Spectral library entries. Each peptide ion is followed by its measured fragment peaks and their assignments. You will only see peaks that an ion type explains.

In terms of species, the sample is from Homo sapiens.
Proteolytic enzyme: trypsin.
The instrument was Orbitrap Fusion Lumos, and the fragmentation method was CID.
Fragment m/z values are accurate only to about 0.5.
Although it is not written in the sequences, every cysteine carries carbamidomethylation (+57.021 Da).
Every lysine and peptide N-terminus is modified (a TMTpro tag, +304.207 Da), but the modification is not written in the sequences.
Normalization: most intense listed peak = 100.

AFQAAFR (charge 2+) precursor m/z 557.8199
- 941.7:11 b6 isotope
- 940.6:69 b6
- 793.4:88 b5
- 740.4:21 y6 isotope
- 739.3:39 y6
- 722.3:51 b4 or y6-NH3
- 652.5:9 b3 isotope
- 651.5:23 b3
- 592.2:12 y5
- 549.0:100 precursor-H2O^2+
- 523.3:24 b2
- 464.3:10 y4
- 393.2:11 y3
- 376.3:35 b1
- 348.3:11 a1
- 175.2:28 y1
Match confidence: 99%

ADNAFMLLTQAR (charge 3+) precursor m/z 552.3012
- 954.5:10 b6
- 832.4:6 y7
- 740.8:31 b11^2+
- 705.6:10 b10^2+
- 701.3:13 y6
- 696.4:10 b10-H2O^2+
- 641.4:40 b9^2+
- 590.9:55 b8^2+
- 588.3:33 y5
- 546.4:85 precursor-H2O^3+
- 534.2:100 b7^2+
- 490.3:9 y8^2+
- 477.7:32 b6^2+
- 476.3:6 y4 isotope
- 475.2:29 y4
- 412.4:23 b5^2+
- 374.2:16 y3
- 246.2:15 y2
Match confidence: 99%